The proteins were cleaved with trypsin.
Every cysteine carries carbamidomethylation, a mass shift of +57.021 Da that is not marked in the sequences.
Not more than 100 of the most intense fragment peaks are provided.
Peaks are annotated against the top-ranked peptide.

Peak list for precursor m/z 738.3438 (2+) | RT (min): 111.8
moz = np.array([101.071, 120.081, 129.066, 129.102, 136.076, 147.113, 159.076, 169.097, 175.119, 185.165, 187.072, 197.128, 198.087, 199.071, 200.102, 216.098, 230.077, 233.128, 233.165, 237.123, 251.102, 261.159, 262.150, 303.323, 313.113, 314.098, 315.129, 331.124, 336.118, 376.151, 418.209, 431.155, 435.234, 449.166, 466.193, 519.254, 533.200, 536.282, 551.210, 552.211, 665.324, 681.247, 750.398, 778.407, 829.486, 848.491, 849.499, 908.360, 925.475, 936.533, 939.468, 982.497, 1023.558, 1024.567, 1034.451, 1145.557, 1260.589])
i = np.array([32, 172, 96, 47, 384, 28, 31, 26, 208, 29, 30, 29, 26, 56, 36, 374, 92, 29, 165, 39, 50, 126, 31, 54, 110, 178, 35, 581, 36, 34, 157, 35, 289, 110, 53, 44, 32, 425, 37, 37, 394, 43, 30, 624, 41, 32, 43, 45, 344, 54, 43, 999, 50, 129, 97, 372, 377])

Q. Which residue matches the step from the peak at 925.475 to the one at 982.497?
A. Between the peaks lies a gap of 57.022, matching glycine (G), for which the residue mass is 57.021.

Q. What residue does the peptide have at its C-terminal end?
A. R = arginine.

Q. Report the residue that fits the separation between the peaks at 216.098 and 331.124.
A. The gap equals 115.026 and corresponds to aspartate (D), which has a residue mass of 115.027.

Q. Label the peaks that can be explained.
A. 175.119: y1 | 435.234: y3 | 536.282: y4 | 665.324: y5 | 778.407: y6 | 925.475: y7 | 982.497: y8 | 1145.557: y9 | 1260.589: y10 | 216.098: b2 | 331.124: b3 | 551.210: b5 | 418.209: y3-NH3 | 519.254: y4-NH3 | 198.087: b2-H2O | 199.071: b2-NH3 | 313.113: b3-H2O | 314.098: b3-NH3 | 533.200: b5-H2O | 681.247: b6-NH3 | 230.077: ND internal | 233.165: FL-CO internal | 261.159: FL internal | 336.118: DYG internal | 120.081: F immonium | 136.076: Y immonium

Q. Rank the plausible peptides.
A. TNDYGFLETPYR 0.99

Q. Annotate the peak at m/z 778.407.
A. The ion y6 gives the peak at m/z 778.407; it corresponds to the last 6 residues (LETPYR), charge 1+.

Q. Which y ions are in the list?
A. y1, y3, y4, y5, y6, y7, y8, y9 and y10.

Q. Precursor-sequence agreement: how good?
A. From the calculated m/z, 738.3437, an error of +0.1 ppm follows.